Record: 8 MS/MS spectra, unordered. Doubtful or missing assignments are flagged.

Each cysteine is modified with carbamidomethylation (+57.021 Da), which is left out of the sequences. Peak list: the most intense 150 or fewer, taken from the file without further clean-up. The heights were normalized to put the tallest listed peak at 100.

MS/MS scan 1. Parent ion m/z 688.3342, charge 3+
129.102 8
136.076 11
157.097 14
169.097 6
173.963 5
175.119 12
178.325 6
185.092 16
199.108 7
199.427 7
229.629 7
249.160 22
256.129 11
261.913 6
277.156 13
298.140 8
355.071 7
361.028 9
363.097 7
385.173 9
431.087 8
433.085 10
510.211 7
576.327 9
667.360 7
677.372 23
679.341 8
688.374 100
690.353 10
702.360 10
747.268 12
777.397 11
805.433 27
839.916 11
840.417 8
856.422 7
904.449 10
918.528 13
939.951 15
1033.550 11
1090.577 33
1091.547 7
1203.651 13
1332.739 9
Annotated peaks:
- 576.327: y4
- 677.372: y5 +T
- 805.433: y6 +Q
- 918.528: y7 +I
- 1033.550: y8 +D
- 1090.577: y9 +G
- 1203.651: y10 +L
- 839.916: y14++
- 904.449: y15++ +E
- 939.951: y16++ +A
- 185.092: b2 +SP
- 256.129: b3 +A
- 385.173: b4 +E
- 747.268: b7 +SCD
- 129.102: y1-H2O
- 157.097: a2
- 169.097: int. PA
- 298.140: int. PAE
- 363.097: int. SCD
- 840.417: y14++ iso1
Best candidate: SPAESCDLLGDIQTCIRK
Conf.: 0.99
Theoretical neutral mass: 2061.9823 Da; Explained intensity: 46%; Cleavages seen: 11 of 17; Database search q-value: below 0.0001; Protein: Myb-binding protein 1A (MYBBP1A, Q9BQG0); Residues: 609-626; Order not fixed by the main ion series: S1-P2, S5-D7, C15-K18

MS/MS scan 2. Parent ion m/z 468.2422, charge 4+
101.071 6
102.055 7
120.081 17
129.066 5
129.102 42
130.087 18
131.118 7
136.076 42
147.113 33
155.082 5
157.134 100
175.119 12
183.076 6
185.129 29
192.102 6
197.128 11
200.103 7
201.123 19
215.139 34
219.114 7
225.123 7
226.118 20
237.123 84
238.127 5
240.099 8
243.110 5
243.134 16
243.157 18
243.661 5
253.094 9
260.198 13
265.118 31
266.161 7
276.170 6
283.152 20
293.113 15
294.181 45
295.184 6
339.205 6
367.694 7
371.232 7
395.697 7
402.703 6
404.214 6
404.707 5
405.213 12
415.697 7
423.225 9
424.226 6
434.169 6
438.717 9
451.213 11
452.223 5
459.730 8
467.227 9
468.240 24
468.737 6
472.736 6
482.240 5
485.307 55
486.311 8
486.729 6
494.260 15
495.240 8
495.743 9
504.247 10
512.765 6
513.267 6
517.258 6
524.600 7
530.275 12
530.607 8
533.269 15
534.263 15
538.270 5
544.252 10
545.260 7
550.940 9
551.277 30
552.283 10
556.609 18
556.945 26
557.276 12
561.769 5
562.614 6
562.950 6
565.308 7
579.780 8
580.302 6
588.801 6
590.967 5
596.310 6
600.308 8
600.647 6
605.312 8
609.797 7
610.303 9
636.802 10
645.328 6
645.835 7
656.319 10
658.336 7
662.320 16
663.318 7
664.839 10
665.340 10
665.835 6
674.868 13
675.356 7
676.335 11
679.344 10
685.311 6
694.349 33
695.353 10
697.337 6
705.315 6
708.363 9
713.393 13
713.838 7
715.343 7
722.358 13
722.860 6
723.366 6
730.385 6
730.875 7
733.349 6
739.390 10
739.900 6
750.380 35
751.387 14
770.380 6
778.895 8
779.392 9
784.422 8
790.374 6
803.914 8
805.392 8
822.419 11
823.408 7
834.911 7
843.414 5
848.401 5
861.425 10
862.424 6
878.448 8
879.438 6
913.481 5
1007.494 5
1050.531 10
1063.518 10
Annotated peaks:
- 147.113: y1 +K
- 294.181: y2 +F
- 423.225: y3 +E
- 750.380: y6 +AQQ
- 1063.518: y9 +NAQ
- 664.839: y11++ +HK
- 722.358: y12++ +D
- 778.895: y13++ +L
- 843.414: y14++ +E
- 562.614: y14+++
- 600.308: y15+++ +L
- 185.129: b2 +AL
- 679.344: b6
- 596.310: b11++
- 129.102: y1-H2O
- 130.087: y1-NH3
- 276.170: y2-H2O
- 405.213: y3-H2O
- 533.269: y4-H2O
- 662.320: y5-NH3
- 733.349: y6-NH3
- 713.838: y12-NH3++
- 770.380: y13-NH3++
- 834.911: y14-NH3++
- 157.134: a2
- 468.240: parent++++
- 101.071: imm. Q
- 102.055: imm. E
- 120.081: imm. F
- 295.184: y2 iso1
- 562.950: y14+++ iso1
- 600.647: y15+++ iso1
- 663.318: y5-NH3 iso1
- 665.340: y11++ iso1
- 665.835: y11++ iso2
- 722.860: y12++ iso1
- 723.366: y12++ iso2
- 751.387: y6 iso1
- 779.392: y13++ iso1
Best candidate: ALELDHKNAQAQQEFK
Conf.: 0.99
Theoretical neutral mass: 1868.9381 Da; Explained intensity: 33%; Cleavages seen: 12 of 15; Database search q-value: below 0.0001; Protein: DnaJ homolog subfamily C member 7 (DNAJC7, Q99615); Residues: 122-137; Order not fixed by the main ion series: N8-Q10

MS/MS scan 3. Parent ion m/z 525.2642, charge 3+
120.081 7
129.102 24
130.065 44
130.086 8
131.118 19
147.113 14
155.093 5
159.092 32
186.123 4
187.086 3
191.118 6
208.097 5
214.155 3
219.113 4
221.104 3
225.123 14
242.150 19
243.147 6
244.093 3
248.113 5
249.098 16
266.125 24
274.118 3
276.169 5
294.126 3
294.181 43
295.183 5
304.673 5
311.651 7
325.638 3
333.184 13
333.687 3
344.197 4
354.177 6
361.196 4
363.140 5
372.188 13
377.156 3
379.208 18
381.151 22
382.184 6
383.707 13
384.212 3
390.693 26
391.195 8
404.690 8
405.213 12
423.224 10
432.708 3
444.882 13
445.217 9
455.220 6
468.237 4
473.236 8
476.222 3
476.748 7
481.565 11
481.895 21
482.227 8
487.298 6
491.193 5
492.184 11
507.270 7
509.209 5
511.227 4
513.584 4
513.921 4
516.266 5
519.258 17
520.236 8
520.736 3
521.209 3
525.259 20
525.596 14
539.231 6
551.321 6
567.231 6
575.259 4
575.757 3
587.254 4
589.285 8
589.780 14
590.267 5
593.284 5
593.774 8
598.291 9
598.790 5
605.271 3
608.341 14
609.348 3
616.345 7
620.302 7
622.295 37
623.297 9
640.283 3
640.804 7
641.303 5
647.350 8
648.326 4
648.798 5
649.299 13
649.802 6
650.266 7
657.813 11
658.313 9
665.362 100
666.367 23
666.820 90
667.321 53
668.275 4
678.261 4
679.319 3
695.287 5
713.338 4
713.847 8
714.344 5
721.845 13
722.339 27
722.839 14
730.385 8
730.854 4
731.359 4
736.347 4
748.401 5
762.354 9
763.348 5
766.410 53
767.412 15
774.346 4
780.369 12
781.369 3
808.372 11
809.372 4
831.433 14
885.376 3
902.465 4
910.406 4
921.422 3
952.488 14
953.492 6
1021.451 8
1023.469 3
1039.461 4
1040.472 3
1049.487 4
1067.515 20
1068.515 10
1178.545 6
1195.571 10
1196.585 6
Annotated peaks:
- 665.362: y5
- 333.184: y5++
- 766.410: y6 +T
- 383.707: y6++
- 952.488: y8 +AD
- 476.748: y8++
- 730.854: y12++
- 622.295: b5
- 311.651: b5++
- 808.372: b7 +AD
- 404.690: b7++
- 647.350: y5-H2O
- 648.326: y5-NH3
- 748.401: y6-H2O
- 432.708: y7-NH3++
- 640.804: y11-NH3++
- 721.845: y12-H2O++
- 722.339: y12-NH3++
- 605.271: b5-NH3
- 780.369: a7
- 519.258: parent-H2O+++
- 525.259: parent+++
- 244.093: int. GAD
- 372.188: int. KGAD
- 333.687: y5++ iso1
- 384.212: y6++ iso1
- 525.596: parent+++ iso1
- 623.297: b5 iso1
- 641.303: y11-NH3++ iso1
- 666.367: y5 iso1
- 722.839: y12-NH3++ iso1
- 731.359: y12++ iso1
- 767.412: y6 iso1
- 781.369: a7 iso1
- 809.372: b7 iso1
- 953.492: y8 iso1
Best candidate: LYCKGADTVIYDR
Conf.: 0.35
Other possibilities: something unlisted [0.65]

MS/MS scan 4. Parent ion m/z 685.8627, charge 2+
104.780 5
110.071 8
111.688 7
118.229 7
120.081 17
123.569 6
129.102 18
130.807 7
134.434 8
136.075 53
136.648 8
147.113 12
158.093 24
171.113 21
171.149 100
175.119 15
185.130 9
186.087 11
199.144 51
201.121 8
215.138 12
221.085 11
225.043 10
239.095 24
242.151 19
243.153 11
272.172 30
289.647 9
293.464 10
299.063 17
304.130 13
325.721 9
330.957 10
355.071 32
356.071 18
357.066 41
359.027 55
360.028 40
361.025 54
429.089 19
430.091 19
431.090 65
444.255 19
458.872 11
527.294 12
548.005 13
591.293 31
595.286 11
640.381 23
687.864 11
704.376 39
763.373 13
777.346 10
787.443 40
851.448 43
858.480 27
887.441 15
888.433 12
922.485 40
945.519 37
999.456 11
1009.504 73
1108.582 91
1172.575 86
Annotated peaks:
- 175.119: y1 +R
- 272.172: y2 +P
- 444.255: y4 +AT
- 591.293: y5 +M(ox)
- 704.376: y6 +L
- 851.448: y7 +F
- 922.485: y8 +A
- 1009.504: y9 +S
- 1172.575: y10 +Y
- 199.144: b2 +VV
- 158.093: y1-NH3
- 527.294: y5-CH4SO
- 640.381: y6-CH4SO
- 787.443: y7-CH4SO
- 858.480: y8-CH4SO
- 945.519: y9-CH4SO
- 1108.582: y10-CH4SO
- 171.149: a2
- 120.081: imm. F
- 136.075: imm. Y
Best candidate: VVYSAFLM(ox)ATPR
Conf.: 0.99
Theoretical neutral mass: 1369.7064 Da; Explained intensity: 53%; Cleavages seen: 9 of 11; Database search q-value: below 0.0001; Protein: 116 kDa U5 small nuclear ribonucleoprotein component (EFTUD2, Q15029); Residues: 815-826; Order not fixed by the main ion series: A9-T10

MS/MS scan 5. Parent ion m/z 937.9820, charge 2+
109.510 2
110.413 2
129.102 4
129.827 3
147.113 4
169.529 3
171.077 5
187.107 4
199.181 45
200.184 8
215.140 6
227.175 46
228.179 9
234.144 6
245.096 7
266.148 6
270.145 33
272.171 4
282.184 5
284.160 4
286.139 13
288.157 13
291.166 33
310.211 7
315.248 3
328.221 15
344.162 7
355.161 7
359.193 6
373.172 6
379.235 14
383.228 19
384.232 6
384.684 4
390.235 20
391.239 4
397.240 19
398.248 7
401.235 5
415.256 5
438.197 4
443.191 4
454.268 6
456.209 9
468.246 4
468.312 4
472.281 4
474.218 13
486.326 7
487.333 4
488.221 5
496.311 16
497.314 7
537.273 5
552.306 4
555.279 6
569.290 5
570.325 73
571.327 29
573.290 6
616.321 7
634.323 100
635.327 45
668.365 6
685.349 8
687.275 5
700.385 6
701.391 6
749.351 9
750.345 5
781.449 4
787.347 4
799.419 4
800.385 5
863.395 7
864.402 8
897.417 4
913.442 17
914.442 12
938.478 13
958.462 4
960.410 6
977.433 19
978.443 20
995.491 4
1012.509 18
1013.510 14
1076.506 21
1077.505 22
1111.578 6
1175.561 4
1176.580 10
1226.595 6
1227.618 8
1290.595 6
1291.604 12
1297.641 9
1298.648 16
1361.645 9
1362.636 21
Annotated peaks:
- 147.113: y1 +K
- 234.144: y2 +S
- 291.166: y3 +G
- 390.235: y4 +V
- 537.273: y5 +M(ox)
- 634.323: y6 +P
- 749.351: y7 +D
- 863.395: y8 +N
- 977.433: y9 +N
- 1076.506: y10 +V
- 1175.561: y11 +V
- 1290.595: y12 +D
- 1361.645: y13 +A
- 227.175: b2 +LI
- 328.221: b3 +T
- 415.256: b4 +S
- 700.385: b7 +VAD
- 129.102: y1-H2O
- 570.325: y6-CH4SO
- 616.321: y6-H2O
- 685.349: y7-CH4SO
- 913.442: y9-CH4SO
- 960.410: y9-NH3
- 1012.509: y10-CH4SO
- 1111.578: y11-CH4SO
- 1226.595: y12-CH4SO
- 1297.641: y13-CH4SO
- 310.211: b3-H2O
- 397.240: b4-H2O
- 496.311: b5-H2O
- 781.449: b8-H2O
- 199.181: a2
- 187.107: int. SV
- 215.140: int. IT
- 245.096: int. PM(ox)
- 270.145: int. TSV-H2O
- 286.139: int. VAD
- 288.157: int. TSV
- 344.162: int. PM(ox)V
- 359.193: int. TSVA
- 373.172: int. SVAD
- 443.191: int. VNND
- 488.221: int. PM(ox)VGS
- 200.184: a2 iso1
- 228.179: b2 iso1
- 391.239: y4 iso1
- 497.314: b5-H2O iso1
- 571.327: y6-CH4SO iso1
- 635.327: y6 iso1
- 914.442: y9-CH4SO iso1
- 978.443: y9 iso1
- 1013.510: y10-CH4SO iso1
- 1077.505: y10 iso1
Best candidate: LITSVADVVNNDPM(ox)VGSK
Conf.: 0.99
Theoretical neutral mass: 1873.9455 Da; Explained intensity: 73%; Cleavages seen: 16 of 17; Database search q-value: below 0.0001; Protein: Glycogen phosphorylase, liver form (PYGL, P06737); Residues: 623-640; Order not fixed by the main ion series: none

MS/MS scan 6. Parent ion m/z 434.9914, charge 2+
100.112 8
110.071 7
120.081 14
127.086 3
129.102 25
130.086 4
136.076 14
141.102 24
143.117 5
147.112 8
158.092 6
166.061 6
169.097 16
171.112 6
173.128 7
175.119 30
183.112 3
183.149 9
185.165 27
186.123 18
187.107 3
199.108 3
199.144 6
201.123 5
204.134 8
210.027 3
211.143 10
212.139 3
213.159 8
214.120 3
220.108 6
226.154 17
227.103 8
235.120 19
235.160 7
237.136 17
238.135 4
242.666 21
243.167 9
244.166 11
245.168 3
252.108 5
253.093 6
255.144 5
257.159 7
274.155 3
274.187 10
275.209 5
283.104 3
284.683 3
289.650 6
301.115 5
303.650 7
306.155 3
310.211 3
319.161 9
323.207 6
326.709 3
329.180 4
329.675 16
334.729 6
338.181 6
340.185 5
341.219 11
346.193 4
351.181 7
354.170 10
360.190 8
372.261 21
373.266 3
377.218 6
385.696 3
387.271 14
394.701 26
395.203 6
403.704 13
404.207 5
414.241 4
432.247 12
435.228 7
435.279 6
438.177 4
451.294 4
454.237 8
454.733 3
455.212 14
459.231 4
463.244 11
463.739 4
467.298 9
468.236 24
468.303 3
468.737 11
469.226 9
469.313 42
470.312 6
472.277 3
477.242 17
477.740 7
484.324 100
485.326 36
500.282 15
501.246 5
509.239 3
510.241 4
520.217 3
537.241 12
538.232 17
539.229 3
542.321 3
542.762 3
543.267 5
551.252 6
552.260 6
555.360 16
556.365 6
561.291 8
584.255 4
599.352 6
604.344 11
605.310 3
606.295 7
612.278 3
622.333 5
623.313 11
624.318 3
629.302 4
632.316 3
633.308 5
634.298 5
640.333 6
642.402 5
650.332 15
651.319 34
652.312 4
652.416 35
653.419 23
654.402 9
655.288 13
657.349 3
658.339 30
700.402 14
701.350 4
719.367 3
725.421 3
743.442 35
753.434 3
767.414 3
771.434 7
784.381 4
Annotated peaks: -
Best candidate: unassigned

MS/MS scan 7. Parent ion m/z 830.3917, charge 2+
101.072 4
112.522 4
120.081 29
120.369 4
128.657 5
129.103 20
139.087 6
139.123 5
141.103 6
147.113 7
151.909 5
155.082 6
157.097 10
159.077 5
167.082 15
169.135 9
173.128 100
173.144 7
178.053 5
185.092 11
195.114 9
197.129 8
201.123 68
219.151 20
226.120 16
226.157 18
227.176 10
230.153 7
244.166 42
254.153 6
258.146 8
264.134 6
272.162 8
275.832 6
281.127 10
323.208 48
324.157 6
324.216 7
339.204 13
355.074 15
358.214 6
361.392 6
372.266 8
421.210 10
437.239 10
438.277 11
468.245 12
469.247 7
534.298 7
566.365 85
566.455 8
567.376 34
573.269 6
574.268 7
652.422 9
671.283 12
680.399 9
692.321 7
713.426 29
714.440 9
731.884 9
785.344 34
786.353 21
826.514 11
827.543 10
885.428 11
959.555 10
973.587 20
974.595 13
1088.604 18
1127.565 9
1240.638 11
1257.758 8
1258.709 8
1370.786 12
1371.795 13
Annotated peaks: -
Best candidate: no reliable match

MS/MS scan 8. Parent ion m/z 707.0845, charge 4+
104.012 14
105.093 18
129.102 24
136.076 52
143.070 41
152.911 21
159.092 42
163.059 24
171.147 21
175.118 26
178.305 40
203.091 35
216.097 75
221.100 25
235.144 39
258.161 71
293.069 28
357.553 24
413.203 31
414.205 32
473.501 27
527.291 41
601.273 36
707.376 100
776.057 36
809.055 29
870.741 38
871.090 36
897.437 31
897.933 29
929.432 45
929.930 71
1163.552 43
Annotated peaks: -
Best candidate: no peptide assigned

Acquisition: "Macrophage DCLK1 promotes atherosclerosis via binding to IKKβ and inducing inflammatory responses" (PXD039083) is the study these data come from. organism=Homo sapiens. Sample details: strain: HEK293T; material: cell lysate immunoprecipitate; genotype: Flag-DCLK1 overexpression; extract: co-immunoprecipitation. The protease used was trypsin. The spectra come from Q Exactive Plus, and fragmentation was by HCD.